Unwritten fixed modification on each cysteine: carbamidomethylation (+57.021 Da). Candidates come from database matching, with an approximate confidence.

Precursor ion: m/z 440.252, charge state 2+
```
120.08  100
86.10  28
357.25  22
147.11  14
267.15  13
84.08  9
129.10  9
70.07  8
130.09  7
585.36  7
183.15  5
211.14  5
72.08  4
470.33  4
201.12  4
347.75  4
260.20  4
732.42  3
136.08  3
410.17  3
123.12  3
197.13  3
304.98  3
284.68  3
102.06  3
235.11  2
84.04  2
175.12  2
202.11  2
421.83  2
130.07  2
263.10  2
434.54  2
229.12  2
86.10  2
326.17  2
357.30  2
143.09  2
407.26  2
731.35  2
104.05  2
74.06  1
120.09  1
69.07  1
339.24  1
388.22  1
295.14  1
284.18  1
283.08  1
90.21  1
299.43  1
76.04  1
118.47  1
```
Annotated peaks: y1 = 147.11 | y2 = 260.20 | y3 = 357.25 | y4 = 470.33 | y5 = 585.36 | y6 = 732.42 | b2 = 295.14 | b3 = 410.17 | y1-18 = 129.10 | y1-17 = 130.09 | y3-18 = 339.24 | a2 = 267.15 | int. IP-28 = 183.15 | int. DI-28 = 201.12 | int. IP = 211.14 | int. DI = 229.12 | int. FD-28 = 235.11 | int. FD = 263.10 | int. DIP = 326.17 | Imm-P = 70.07 | Imm-K-17 = 84.08 | Imm-L/I = 86.10 | Imm-F = 120.08
Candidates, best first:
#1 FFDIPIK: 99%
Mods: none
Matched intensity: 81%
Backbone bonds with an ion: 6 of 6
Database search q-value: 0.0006
Measured neutral mass: 878.489 Da
Residues whose order the peaks leave open: none

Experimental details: Cleavage enzyme: trypsin. The instrument in this experiment was Q Exactive HF-X; ions were fragmented by HCD.